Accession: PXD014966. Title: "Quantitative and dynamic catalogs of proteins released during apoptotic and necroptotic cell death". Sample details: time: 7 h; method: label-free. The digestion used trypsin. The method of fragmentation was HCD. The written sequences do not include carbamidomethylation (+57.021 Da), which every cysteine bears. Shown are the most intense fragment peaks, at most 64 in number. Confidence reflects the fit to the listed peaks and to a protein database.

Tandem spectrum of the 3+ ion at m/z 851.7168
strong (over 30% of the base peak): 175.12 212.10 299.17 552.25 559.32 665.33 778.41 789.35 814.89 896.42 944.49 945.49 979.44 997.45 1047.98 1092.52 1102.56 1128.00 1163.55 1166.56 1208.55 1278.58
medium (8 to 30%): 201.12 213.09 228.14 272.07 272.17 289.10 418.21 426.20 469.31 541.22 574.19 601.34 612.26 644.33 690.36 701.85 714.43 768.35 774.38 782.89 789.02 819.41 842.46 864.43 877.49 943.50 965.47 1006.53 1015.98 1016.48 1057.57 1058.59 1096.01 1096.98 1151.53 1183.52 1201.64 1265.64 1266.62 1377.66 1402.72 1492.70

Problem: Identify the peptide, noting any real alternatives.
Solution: AVQCTSDYPEHVCEVLLTM[Oxidation]ER
Estimated confidence: 99%
Not ruled out: nothing close

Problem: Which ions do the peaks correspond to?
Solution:
mz,ion
814.89,y13 2+
1166.56,y9
896.42,y14 2+
175.12,y1
997.45,y16 2+
299.17,b3
1047.98,y17 2+
1102.56,y9-CH4SO
1128.00,y18 2+
778.41,y6
665.33,y5
552.25,y4
864.43,y14-CH4SO 2+
1016.48,y17-CH4SO 2+ isotope
701.85,y11 2+
1265.64,y10
1015.98,y17-CH4SO 2+
1183.52,y19-NH3 2+
1006.53,y8
877.49,y7
601.34,y5-CH4SO

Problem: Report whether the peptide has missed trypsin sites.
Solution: None were missed.